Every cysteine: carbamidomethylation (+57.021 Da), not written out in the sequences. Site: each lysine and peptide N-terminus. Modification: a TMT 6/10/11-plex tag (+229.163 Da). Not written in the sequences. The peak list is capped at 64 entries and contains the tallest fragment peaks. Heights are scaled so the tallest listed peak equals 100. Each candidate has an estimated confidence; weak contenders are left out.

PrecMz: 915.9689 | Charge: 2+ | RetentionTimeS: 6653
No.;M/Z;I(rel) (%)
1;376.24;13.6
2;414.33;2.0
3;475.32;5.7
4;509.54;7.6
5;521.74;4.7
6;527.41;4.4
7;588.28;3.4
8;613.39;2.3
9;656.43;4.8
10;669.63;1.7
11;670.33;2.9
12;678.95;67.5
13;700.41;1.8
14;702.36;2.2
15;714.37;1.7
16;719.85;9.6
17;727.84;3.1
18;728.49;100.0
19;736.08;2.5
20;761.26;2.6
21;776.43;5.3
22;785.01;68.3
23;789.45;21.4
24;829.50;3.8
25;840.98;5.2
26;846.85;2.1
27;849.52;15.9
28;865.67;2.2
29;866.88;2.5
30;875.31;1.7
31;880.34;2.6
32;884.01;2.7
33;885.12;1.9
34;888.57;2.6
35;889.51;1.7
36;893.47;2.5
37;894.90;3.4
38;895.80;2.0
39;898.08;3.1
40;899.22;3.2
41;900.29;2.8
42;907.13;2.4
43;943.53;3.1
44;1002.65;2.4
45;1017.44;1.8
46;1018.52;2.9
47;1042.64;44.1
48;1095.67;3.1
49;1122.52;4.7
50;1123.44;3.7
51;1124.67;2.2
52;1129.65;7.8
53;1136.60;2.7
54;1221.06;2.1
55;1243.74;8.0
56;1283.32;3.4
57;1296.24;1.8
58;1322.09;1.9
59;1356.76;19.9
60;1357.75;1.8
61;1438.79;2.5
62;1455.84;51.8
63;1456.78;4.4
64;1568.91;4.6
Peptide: VENQENVSNLVIED, probability 99%
Error: +1.2 ppm; Share of listed intensity explained: 36%; Bonds covered: 9 of 13; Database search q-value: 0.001; Species: Homo sapiens; Cleavage: one end was not made by the enzyme; Order not fixed by the main ion series: V1-Q4, E13-D14
Peaks accounted for: 376.24 = y3, 475.32 = y4, 588.28 = y5, 702.36 = y6, 789.45 = y7, 888.57 = y8, 1002.65 = y9, 700.41 = b4, 829.50 = b5, 943.53 = b6, 1042.64 = b7, 1129.65 = b8, 1243.74 = b9, 1356.76 = b10, 1455.84 = b11, 1568.91 = b12, 1438.79 = b11-NH3, 907.13 = p-H2O 2+, 889.51 = y8 isotope, 1357.75 = b10 isotope, 1456.78 = b11 isotope

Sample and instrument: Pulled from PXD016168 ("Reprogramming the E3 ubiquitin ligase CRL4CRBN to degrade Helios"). Biological source: Homo sapiens. The sample: run type: fraction series; strain: Jurkat; material: cells; health: T-cell acute lymphoblastic leukemia cell line; time: 4 hours; tmt channels: vehicle (DMSO) x3, ALV1 1 µM, ALV2 1 µM; fraction: 10. Protease for the digest: trypsin. Recorded with CID fragmentation (instrument: Orbitrap Fusion Lumos). The fragment scans are low resolution (about ±0.5 m/z).